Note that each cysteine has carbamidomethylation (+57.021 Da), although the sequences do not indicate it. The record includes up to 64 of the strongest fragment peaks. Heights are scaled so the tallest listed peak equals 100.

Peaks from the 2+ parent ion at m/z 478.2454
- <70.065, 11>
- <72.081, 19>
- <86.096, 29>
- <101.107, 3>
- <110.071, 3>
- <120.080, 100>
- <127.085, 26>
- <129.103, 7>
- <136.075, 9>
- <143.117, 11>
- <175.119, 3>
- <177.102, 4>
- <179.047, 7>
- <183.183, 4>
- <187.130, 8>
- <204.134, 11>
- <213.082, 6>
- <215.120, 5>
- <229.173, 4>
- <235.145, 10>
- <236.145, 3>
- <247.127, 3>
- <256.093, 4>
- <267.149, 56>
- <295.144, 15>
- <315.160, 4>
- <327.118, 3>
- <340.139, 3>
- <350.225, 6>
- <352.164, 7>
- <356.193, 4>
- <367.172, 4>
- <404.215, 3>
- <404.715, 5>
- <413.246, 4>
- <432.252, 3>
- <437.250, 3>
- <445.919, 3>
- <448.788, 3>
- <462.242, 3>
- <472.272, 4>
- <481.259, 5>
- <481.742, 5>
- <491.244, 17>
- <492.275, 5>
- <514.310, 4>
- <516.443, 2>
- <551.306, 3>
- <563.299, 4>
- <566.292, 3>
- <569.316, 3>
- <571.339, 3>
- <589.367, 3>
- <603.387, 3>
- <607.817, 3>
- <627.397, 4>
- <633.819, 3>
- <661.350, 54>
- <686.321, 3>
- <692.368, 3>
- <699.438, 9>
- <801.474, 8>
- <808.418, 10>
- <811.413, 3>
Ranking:
1. FFGISAEGK 99%
Modified residues: none; Mass error: -5.1 ppm; Share of listed intensity explained: 55%; Bond coverage: 6 of 8; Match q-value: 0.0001; Protein match: Type VI secretion system contractile sheath large subunit (tssC, A0ABR6V3R9); Location: 367-375; Order taken from the database: A6-E7, G8-K9
Peak identities:
  120.08 F immonium
  267.15 a2
  661.35 y7
  86.10 L/I immonium
  491.24 y5
  295.14 b2
  204.13 y2
  808.42 y8
  129.10 y1-H2O
  352.16 b3
  404.72 y8++
  315.16 y3-H2O
  404.22 y4
  101.11 K immonium

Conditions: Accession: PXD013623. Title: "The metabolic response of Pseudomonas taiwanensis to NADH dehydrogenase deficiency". Sample source (organism): Pseudomonas taiwanensis. Sample conditions: strain: VLB120; material: cells. The protease here was trypsin. Analysis was carried out on 6550 iFunnel Q-TOF LC/MS.